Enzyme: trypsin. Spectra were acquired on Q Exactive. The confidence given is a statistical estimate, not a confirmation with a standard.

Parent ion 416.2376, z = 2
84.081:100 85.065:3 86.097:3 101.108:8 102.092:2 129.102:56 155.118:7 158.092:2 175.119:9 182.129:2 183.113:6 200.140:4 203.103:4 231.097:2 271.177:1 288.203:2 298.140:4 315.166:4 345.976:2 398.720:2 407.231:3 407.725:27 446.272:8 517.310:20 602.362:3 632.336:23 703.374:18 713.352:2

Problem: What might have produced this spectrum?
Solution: KADAGTIR
Probability: 99%

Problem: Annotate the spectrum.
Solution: [(84.081, "imm K-NH3"), (86.097, "imm L/I"), (101.108, "a1+"), (158.092, "y1-NH3+"), (175.119, "y1+"), (182.129, "b2-H2O+"), (183.113, "b2-NH3+"), (200.140, "b2+"), (271.177, "y2-NH3+"), (288.203, "y2+"), (298.140, "b3-NH3+"), (315.166, "b3+"), (407.231, "precursor-H2O++"), (407.725, "precursor-NH3++"), (446.272, "y4+"), (517.310, "y5+"), (632.336, "y6+"), (703.374, "y7+")]

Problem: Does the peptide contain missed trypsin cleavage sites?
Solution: After K1; 1 in total.

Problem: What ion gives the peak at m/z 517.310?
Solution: m/z 517.310 corresponds to y5+, i.e. the last 5 residues (AGTIR), charge 1+.

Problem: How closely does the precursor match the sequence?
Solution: The expected m/z is 416.2378, making the error -0.4 ppm.